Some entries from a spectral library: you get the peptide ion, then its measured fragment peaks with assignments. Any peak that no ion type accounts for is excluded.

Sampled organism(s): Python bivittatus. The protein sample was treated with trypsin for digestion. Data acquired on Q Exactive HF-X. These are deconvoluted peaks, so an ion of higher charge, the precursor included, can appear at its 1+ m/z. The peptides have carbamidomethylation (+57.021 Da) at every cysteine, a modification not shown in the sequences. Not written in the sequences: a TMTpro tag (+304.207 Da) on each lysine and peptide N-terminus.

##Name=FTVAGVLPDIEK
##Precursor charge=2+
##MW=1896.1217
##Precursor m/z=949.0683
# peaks
(905.526,1000) = y5+
(1897.130,815) = precursor+
(451.320,640) = y1+
(879.526,579) = b6+
(992.610,495) = b7+
(780.456,362) = b5+
(693.446,328) = y3+
(452.283,322) = b1+
(305.214,313) = intact tag
(652.399,309) = b3+
(1018.611,295) = y6+
(553.330,292) = b2+
(723.436,290) = b4+
(580.363,224) = y2+
(1245.737,198) = y9+
(1174.702,180) = y8+
(851.532,139) = a6+
(120.081,135) = F immonium
(424.288,107) = a1+
(1204.693,86) = b9+
(624.404,84) = a3+
(1446.828,58) = b11+
(634.387,56) = b3-H2O+
(562.352,54) = y2-H2O+
(1344.808,54) = y10+
(808.477,50) = y4+
(213.087,47) = int(PD)
(1445.853,40) = y11+
(326.171,38) = int(LPD)
(887.516,37) = y5-H2O+
(228.134,35) = int(VAG)
(201.124,32) = int(TV)
(535.322,32) = b2-H2O+
//
Reliability: near certain

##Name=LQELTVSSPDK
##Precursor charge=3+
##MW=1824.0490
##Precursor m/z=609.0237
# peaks
(675.399,1000) = b3+
(663.399,978) = y3+
(871.521,583) = b5-H2O+
(451.320,499) = y1+
(788.483,431) = b4+
(889.531,415) = b5+
(546.357,379) = b2+
(566.347,286) = y2+
(418.298,262) = b1+
(837.463,188) = y5+
(750.432,172) = y4+
(305.214,163) = intact tag
(647.404,92) = a3+
(197.128,83) = int(LT-H2O)
(173.128,71) = int(TV-CO)
(760.488,53) = a4+
(213.087,43) = int(PD)
(185.092,42) = int(SP)
(548.337,39) = y2-H2O+
(390.303,35) = a1+
(518.362,33) = a2+
(970.589,33) = b6-H2O+
(215.139,33) = int(LT)
(201.123,32) = int(TV)
(658.372,32) = b3-NH3+
(1057.619,32) = b7-H2O+
//
Reliability: near certain

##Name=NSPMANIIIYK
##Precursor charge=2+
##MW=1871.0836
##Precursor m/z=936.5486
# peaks
(451.320,1000) = y1+
(1032.548,583) = b7+
(614.384,475) = y2+
(1145.630,417) = b8+
(305.215,411) = intact tag
(919.462,364) = b6+
(727.468,348) = y3+
(506.290,313) = b2+
(419.258,293) = b1+
(1258.718,235) = b9+
(840.551,231) = y4+
(734.382,159) = b4+
(805.422,133) = b5+
(136.076,121) = Y immonium
(478.294,115) = a2+
(1004.559,87) = a7+
(1067.686,64) = y6+
//
Reliability: near certain

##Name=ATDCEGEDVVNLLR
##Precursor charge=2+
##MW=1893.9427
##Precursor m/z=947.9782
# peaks
(1894.947,1000) = precursor+
(713.466,217) = y6+
(1303.630,160) = y11+
(1182.490,115) = b8+
(175.119,103) = y1+
(376.251,97) = b1+
(592.326,91) = b3+
(1014.557,83) = y9+
(1519.704,67) = y13+
(881.399,47) = b5+
(1281.557,45) = b9+
(828.493,44) = y7+
(1067.463,32) = b7+
(1418.657,31) = y12+
(938.973,30) = precursor-H2O++
(305.214,30) = intact tag
(348.256,29) = a1+
(752.356,26) = b4+
(477.299,25) = b2+
(1380.626,24) = b10+
(515.330,22) = y4+
(1590.739,21) = b12-NH3+
(1607.752,21) = b12+
(614.398,20) = y5+
(938.420,18) = b6+
(498.303,18) = y4-NH3+
(1494.666,17) = b11+
(271.176,17) = y2-NH3+
(288.203,16) = y2+
(1143.601,16) = y10+
(1286.604,15) = y11-NH3+
(401.287,15) = y3+
//
Reliability: near certain

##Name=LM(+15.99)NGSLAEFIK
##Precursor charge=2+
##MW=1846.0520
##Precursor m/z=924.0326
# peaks
(1847.061,1000) = precursor+
(451.320,416) = y1+
(418.299,305) = b1+
(305.214,183) = intact tag
(711.473,178) = y3+
(564.404,140) = y2+
(1072.596,127) = b8-CH4SO+
(911.553,127) = y5+
(390.304,126) = a1+
(840.515,115) = y4+
(1219.663,112) = b9-CH4SO+
(943.554,93) = b7-CH4SO+
(1365.771,88) = y10-CH4SO+
(1332.749,87) = b10-CH4SO+
(1136.593,86) = b8+
(872.516,78) = b6-CH4SO+
(1168.690,65) = y8+
(759.432,63) = b5-CH4SO+
(936.515,59) = b6+
(1024.636,57) = y6+
(1007.552,57) = b7+
(823.431,56) = b5+
(615.378,48) = b3-CH4SO+
(565.334,47) = b2+
(501.336,45) = b2-CH4SO+
(1396.749,44) = b10+
(908.524,43) = a6+
(1283.652,40) = b9+
(672.401,40) = b4-CH4SO+
(1111.668,36) = y7+
(1282.734,35) = y9+
(120.081,35) = F immonium
//
Reliability: near certain